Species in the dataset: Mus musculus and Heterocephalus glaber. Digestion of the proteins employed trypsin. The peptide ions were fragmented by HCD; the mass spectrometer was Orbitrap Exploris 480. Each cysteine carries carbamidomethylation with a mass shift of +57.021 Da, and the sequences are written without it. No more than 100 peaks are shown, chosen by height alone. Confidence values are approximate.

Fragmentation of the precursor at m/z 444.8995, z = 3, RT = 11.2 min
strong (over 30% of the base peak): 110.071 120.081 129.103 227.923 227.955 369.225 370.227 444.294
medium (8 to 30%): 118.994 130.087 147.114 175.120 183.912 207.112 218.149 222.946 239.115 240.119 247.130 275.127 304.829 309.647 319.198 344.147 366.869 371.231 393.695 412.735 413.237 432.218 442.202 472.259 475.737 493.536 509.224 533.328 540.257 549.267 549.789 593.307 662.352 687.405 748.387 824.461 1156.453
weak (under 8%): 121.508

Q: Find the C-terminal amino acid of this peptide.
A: Lysine, written K.

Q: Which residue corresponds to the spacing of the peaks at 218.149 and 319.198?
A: A difference of 101.049 is observed; it matches threonine (T), residue mass 101.048.

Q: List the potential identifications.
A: FSHHHGPTITAK
ID confidence: high, 99%

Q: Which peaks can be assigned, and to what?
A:
imm. H 110.071
imm. F 120.081
y1-18 129.103
y1-17 130.087
y1 147.114
a2 207.112
y2 218.149
internal-HH-28 247.130
internal-HH 275.127
y3 319.198
y8^2 412.735
internal-PTIT 413.237
b8-18^2 442.202
y9-18^2 472.259
b4 509.224
y5 533.328
b10-18^2 549.267
y10^2 549.789
y11^2 593.307
y7 687.405
y8 824.461

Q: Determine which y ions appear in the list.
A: y1, y2, y3, y5, y7, y8, y10 and y11.

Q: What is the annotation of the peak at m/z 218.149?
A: m/z 218.149 represents y2, namely the last 2 residues (AK), charge 1+.

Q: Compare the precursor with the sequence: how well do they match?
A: m/z calculated: 444.8984. Resulting error: +2.4 ppm.

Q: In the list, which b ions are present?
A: b4.